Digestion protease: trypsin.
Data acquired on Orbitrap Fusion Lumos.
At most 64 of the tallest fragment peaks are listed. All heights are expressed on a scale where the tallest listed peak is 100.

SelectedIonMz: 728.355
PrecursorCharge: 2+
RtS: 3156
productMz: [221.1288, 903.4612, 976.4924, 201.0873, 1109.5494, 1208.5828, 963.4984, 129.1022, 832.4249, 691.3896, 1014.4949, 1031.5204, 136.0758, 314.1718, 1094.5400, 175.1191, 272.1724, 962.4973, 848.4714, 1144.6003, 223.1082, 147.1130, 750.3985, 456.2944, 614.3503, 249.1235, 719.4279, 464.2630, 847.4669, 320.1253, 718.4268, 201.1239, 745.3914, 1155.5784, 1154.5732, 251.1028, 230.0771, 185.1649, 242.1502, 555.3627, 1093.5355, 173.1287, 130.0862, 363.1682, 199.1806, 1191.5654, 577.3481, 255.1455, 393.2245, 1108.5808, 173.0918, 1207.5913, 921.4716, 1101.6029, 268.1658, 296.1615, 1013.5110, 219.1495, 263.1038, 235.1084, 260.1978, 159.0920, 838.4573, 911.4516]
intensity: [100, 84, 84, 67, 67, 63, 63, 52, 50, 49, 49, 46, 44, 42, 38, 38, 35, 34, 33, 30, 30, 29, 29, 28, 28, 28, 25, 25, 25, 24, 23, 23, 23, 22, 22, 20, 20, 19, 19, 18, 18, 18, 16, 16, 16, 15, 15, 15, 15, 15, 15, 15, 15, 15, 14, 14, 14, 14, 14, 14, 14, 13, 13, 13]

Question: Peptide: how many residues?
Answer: Peptide length = 12 residues.

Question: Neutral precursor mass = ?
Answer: 1454.695 Da, found by subtracting 1.00728 from the m/z and multiplying the difference by 2.

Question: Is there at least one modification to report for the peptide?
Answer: No reportable modification.

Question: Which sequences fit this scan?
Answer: TFNMDEYVAIPR
Probability: 99%

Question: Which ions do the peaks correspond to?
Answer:
136.0758  immonium Y
175.1191  y1
221.1288  a2
249.1235  b2
255.1455  y2-NH3
272.1724  y2
363.1682  b3
456.2944  y4
555.3627  y5
718.4268  y6
847.4669  y7
962.4973  y8
1093.5355  y9
1207.5913  y10

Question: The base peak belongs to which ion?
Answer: That peak, m/z 221.1288, is a2: the first 2 residues (TF), charge 1+, minus CO.

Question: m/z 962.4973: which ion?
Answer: That peak, m/z 962.4973, is y8: the last 8 residues (DEYVAIPR), charge 1+.

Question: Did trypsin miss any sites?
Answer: Count: 0.